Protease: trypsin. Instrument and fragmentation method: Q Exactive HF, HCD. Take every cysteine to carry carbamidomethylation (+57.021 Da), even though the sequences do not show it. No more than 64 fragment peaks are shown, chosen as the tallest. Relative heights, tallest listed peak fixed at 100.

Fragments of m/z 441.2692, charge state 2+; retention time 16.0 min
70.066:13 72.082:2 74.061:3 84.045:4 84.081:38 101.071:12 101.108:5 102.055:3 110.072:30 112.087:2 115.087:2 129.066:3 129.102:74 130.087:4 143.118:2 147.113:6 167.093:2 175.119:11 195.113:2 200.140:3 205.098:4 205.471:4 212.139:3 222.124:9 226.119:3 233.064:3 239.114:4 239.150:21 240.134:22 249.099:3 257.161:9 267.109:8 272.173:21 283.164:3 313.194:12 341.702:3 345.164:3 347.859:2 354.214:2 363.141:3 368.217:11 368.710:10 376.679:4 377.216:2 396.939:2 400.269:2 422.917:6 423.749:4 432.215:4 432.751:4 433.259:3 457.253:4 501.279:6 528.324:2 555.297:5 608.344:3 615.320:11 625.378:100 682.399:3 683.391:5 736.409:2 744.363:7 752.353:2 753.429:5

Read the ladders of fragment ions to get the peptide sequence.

Precursor (2+) at m/z 441.2692: neutral mass 880.524 Da.

y fragments, read from the C-terminus, starting with one water and one proton (19.018):
y1 175.119: +156.101 = R
y2 272.173: +97.054 = P
y3 400.269: +128.096 = K
y4 528.324: +128.055 = Q
y5 625.378: +97.054 = P
y6 753.429: +128.051 = Q
MH+ minus the last y ion: 128.10 = K

With a proton (1.007) as the starting point, the b ladder from the N-terminus reads:
b2 257.161: +256.154 = a gap consistent with K + Q
b3 354.214: +97.053 = P

It matches KQPQKPR, which is 880.524 Da by calculation.

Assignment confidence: confident
Fragment ions: P immonium 70.066 | Q-NH3 immonium 84.045 | K-NH3 immonium 84.081 | Q immonium 101.071 | a1 101.108 | R-NH3 immonium 112.087 | y1 175.119 | internal-QP 226.119 | b2-H2O 239.150 | b2-NH3 240.134 | b2 257.161 | y2 272.173 | y5++ 313.194 | b3 354.214 | y6-NH3++ 368.710 | y6++ 377.216 | y3 400.269 | p-NH3++ 432.751 | y4 528.324 | y5-NH3 608.344 | y5 625.378 | y6-NH3 736.409 | y6 753.429